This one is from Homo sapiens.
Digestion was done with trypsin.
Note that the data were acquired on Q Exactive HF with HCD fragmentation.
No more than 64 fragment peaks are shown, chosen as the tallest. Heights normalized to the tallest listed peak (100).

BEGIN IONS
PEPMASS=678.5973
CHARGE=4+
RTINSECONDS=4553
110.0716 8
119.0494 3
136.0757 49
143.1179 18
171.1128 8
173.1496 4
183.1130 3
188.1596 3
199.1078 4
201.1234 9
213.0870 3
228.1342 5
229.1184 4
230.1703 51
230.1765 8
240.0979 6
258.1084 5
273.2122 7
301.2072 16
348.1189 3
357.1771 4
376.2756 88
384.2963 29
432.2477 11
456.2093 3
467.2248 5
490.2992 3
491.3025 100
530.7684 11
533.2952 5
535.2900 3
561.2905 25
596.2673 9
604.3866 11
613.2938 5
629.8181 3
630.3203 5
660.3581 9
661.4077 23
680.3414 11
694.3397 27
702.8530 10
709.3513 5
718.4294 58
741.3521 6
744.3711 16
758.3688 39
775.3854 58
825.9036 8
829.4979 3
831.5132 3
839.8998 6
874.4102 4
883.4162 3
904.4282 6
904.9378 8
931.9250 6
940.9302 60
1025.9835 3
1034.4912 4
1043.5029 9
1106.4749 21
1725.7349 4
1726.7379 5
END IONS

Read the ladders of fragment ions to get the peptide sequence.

Precursor neutral mass is 2710.360 Da (m/z 678.5973, charge state 4+).

y ions, from the C-terminus, starting at water plus a proton (19.018):
y1 376.2756: +357.2578 = K(+229.16)
y2 491.3025: +115.0269 = D
y3 604.3866: +113.0841 = L/I
y4 661.4077: +57.0211 = G
y5 718.4294: +57.0217 = G
y6 831.5132: +113.0838 = L/I
Gap between the last y ion and the whole peptide (MH+): 1879.85 = a gap of unknown composition

b ions in order from the N-terminus, measured from a proton (1.007):
b1 301.2072: +300.1999 = A with the terminal +229.16
b2 432.2477: +131.0405 = M
b3 561.2905: +129.0428 = E
b4 660.3581: +99.0676 = V
b5 775.3854: +115.0273 = D
b6 904.4282: +129.0428 = E

Given the precursor mass, the b ion at 904.4282 and the y ion at 831.5132 break bonds that are 976.43 apart: a gap of unknown composition

Partial sequence: (tmt)-AMEVDE[976.43 Da]LGGLDK(tmt). I and L are not distinguished.

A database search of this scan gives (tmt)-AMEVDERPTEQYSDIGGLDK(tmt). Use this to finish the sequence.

976.43 = RPTEQYSD (calculated 976.425)
The peptide's calculated mass is 2710.353 Da.

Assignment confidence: almost certain
Annotation:
mz,ion
491.3025,y2
376.2756,y1
940.9302,b14++
775.3854,b5
718.4294,y5
230.1703,tag ion
136.0757,immonium Y
758.3688,b11++
694.3397,b10++
561.2905,b3
661.4077,y4
143.1179,internal IG-CO
301.2072,b1
604.3866,y3
530.7684,b7++
432.2477,b2
660.3581,b4
201.1234,internal EV-CO
1043.5029,b7-NH3
171.1128,internal IG
273.2122,a1
839.8998,b12++
240.0979,internal EQ-H2O
904.4282,b6
931.9250,b14-H2O++
228.1342,internal IGG
258.1084,internal EQ
630.3203,b9++ 13C
533.2952,a3
229.1184,internal EV
874.4102,b13-H2O++
199.1078,internal PT
883.4162,b13++
831.5132,y6
1025.9835,b16++
629.8181,b9++
456.2093,internal PTEQ